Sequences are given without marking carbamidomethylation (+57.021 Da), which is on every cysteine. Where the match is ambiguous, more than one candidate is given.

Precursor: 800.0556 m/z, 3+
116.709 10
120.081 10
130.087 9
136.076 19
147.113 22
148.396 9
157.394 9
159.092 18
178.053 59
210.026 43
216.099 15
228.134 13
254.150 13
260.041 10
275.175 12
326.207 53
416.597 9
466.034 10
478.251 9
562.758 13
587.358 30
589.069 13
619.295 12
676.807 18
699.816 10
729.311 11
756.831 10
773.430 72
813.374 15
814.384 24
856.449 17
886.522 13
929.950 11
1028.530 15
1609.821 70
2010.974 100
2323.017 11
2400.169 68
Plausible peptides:
  DKPHPQEEYLDCLWAQIQK | probable
Chemical formula: C107H160N28O33S; Theoretical neutral mass: 2397.1423 Da; Explained intensity: 33%; Bond coverage: 9 of 18; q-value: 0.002; Organism: Homo sapiens; Neutral mass: 2397.145 Da
Explained peaks: y1 (147.11); y2 (275.18); y5 (587.36); y6 (773.43); y7 (886.52); b4 (478.25); b9++ (562.76); b10++ (619.30); b11++ (676.81); b12++ (756.83); b13++ (813.37); y1-NH3 (130.09); b7-H2O (814.38); immonium Y (136.08); immonium W (159.09)

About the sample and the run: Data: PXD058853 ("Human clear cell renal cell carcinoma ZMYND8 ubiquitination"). Sample from Homo sapiens. Sample details: strain: HEK293T; material: cell lysate immunoprecipitate; genotype: overexpression of tagged ZMYND8, ubiquitin and SPOP. The peptides come from proteins digested with trypsin. What were the spectra measured on? LTQ Orbitrap Elite. Fragments with a clear isotope pattern were recalculated as singly charged ions.